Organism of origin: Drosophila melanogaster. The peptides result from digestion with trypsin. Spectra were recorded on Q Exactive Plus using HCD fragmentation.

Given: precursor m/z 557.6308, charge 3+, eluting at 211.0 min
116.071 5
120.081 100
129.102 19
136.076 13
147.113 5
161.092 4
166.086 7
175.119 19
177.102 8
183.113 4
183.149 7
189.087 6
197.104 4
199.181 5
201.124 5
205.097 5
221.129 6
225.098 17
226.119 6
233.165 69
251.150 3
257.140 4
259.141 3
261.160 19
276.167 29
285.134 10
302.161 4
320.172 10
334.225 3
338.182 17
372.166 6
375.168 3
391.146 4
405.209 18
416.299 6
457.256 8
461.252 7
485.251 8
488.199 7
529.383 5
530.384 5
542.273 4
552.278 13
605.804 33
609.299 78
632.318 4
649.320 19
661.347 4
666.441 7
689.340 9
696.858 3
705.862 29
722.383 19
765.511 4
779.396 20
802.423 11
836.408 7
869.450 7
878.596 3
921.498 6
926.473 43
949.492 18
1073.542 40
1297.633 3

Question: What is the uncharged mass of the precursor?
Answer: Multiplying (m/z − 1.00728) by 3 gives a neutral mass of 1669.871 Da.

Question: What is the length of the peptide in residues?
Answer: 14 residues long.

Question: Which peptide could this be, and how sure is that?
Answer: LFLSHFGFLGFETR (strong)

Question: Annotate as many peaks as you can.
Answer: 120.08 Imm-F, 609.30 y5, 233.17 a2, 926.47 y8, 1073.54 y9, 605.80 y10++, 705.86 y12++, 276.17 y2, 779.40 y13++, 722.38 y6, 175.12 y1, 649.32 y11++, 261.16 b2, 949.49 b8, 405.21 y3, 338.18 int LSH, 225.10 int SH, 552.28 y4, 802.42 b7, 285.13 int HF, 320.17 int LSH-H2O, 485.25 int FLSH, 177.10 int FG-CO, 869.45 y7, 372.17 int SHF, 921.50 a8, 205.10 int FG, 201.12 int LS, 257.14 int HF-CO, 197.10 int SH-CO, 183.11 int LS-H2O, 259.14 y2-NH3, 696.86 y12-H2O++, 1297.63 y11

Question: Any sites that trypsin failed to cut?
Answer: None.

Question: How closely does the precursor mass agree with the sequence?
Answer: The m/z should be 557.6278 in theory, so the error is +5.3 ppm.